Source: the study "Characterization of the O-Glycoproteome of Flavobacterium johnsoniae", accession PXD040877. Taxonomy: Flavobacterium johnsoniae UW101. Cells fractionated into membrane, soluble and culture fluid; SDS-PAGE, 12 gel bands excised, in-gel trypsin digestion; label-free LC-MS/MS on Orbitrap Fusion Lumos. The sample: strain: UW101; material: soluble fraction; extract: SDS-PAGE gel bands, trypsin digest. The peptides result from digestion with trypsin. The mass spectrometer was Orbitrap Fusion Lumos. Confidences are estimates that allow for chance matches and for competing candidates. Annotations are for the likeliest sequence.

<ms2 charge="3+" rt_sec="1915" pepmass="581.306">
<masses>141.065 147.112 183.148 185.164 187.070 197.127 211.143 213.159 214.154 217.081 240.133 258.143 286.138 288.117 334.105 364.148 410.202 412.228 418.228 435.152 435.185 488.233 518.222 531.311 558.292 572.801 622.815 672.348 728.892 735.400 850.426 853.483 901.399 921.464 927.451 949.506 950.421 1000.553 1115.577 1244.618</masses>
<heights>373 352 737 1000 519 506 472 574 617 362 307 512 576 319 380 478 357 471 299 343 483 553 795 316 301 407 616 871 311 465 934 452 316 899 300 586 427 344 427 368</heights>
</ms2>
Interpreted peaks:
ion	m/z
y1 +K	147.112
y3 +HQ	412.228
y7	853.483
y8 +F	1000.553
y9 +D	1115.577
y9²⁺	558.292
y10 +E	1244.618
y10²⁺	622.815
y11²⁺ +V	672.348
y12²⁺ +L	728.892
b2 +AD	187.070
b3 +V	286.138
a3	258.143
Interpretation: ADVLVEDFAEKIHQK
Est. probability: 99%
Also possible: n/a
Mods: none | Explained intensity: 31% | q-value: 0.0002 | From protein: Glycine--tRNA ligase (glyQS, A5FLU2) | Precursor neutral mass: 1740.896 Da